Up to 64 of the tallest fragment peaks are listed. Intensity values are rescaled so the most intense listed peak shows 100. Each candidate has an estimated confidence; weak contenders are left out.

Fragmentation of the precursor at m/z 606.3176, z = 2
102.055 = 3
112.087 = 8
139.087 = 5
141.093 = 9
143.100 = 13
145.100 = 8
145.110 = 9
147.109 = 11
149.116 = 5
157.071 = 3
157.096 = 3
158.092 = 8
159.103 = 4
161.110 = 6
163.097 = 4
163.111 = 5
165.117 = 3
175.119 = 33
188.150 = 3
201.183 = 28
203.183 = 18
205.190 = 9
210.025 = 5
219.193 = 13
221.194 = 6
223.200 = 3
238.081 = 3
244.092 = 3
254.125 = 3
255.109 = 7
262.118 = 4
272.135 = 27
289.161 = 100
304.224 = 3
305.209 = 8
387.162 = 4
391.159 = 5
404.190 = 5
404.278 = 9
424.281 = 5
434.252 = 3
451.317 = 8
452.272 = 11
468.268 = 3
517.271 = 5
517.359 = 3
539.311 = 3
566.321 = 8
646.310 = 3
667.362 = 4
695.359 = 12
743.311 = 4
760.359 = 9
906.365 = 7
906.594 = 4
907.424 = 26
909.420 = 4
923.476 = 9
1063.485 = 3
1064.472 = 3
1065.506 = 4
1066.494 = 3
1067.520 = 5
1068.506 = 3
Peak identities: 175.119 = y1, 289.161 = y2, 404.190 = y3, 517.271 = y4, 646.310 = y5, 760.359 = y6, 452.272 = b1, 566.321 = b2, 695.359 = b3, 923.476 = b5, 158.092 = y1-17, 272.135 = y2-17, 387.162 = y3-17, 424.281 = a1, 667.362 = a3, 244.092 = NE internal, 102.055 = imm(E), 112.087 = imm(R-17)
Top candidate: [iTRAQ8plex]-FNEIDNR
P(correct): 99%
Other contenders: nothing close
Theoretical neutral mass: 1210.6249 Da
Precursor error: -3.5 ppm
Share of listed intensity explained: 46%
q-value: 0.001
Source protein: Uncharacterized protein (MAE_59200, B0JJ34)
Position in protein: 29-35
Precursor neutral mass: 1210.621 Da
Order taken from the database: none

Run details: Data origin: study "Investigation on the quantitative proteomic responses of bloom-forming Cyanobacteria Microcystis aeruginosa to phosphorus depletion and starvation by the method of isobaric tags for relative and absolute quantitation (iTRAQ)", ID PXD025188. The sample was obtained from Microcystis aeruginosa. The study asks how phosphorus limitation changes the proteome of the bloom-forming cyanobacterium Microcystis aeruginosa FACHB-905 and its microcystin production. Cultures were grown for 7 days at 5.4, 0.054 or 0 mg/L phosphorus, and biological replicates were combined in one 8-plex iTRAQ experiment. The runs are the 15 SCX fractions of that single labelled mixture. Recorded for this sample: strain: FACHB-905; material: cells; medium: BG-11 with varied phosphorus; time: 7 days; mixed conditions: phosphorus 5.4 mg/L (2 replicates), 0.054 mg/L (3 replicates), 0 mg/L (3 replicates); fraction: SCX fraction 7. The enzyme used for digestion was trypsin. Peptides were fragmented with HCD and the spectra were recorded on Q Exactive HF.